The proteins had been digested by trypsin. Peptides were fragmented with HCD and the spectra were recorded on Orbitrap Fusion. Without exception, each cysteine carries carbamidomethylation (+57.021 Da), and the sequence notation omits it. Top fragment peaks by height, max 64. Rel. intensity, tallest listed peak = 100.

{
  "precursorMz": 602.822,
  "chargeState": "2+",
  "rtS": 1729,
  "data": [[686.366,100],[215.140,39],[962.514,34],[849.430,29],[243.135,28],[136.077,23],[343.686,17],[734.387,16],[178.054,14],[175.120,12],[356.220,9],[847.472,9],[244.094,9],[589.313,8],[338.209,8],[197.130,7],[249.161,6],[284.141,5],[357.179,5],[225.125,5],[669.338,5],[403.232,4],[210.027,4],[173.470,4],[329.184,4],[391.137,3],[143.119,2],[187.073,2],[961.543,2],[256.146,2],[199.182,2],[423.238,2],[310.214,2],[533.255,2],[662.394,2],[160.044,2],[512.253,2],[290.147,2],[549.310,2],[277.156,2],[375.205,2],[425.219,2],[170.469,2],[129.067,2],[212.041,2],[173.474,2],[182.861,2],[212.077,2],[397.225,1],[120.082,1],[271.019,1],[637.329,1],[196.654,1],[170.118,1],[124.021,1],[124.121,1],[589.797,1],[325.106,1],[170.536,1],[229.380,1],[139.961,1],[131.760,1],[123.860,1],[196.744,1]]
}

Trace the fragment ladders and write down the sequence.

The precursor's neutral mass is 1203.629 Da, given m/z 602.822 and charge 2+.

y ions read from the C-terminal end; the starting point is water plus a proton (19.018):
y1 175.120: +156.102 = R
y2 290.147: +115.027 = D
y3 403.232: +113.085 = L/I
y4 589.313: +186.081 = W
y5 686.366: +97.053 = P
y6 849.430: +163.064 = Y
y7 962.514: +113.084 = L/I
The whole peptide (MH+) lies 242.12 above the last y ion, matching a gap (could be E + L/I, or K + N, in either order)

Take a proton (1.007) as the start and read the b series from the N-terminus:
b2 243.135: +242.128 = a gap (could be E + L/I, or K + N, in either order)
b3 356.220: +113.085 = L/I

Putting the steps together: <gap 242.128>LYPWLDR. This is not a full sequence. Any L could be I.

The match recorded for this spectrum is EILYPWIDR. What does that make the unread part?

242.128 = EI (calculated 242.127)
Its calculated mass is 1203.629 Da, and the precursor gives 1203.629.

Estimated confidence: 0.99
Identified fragments:
ion	m/z
y5	686.366
a2	215.140
y7	962.514
y6	849.430
b2	243.135
imm. Y	136.077
y5++	343.686
y1	175.120
b3	356.220
y4	589.313
b3-H2O	338.209
int LY-CO	249.161
int PW	284.141
b2-H2O	225.125
y5-NH3	669.338
y3	403.232
int PW-CO	256.146
int PWID	512.253
y2	290.147
int LY	277.156
y6++	425.219
int PWI	397.225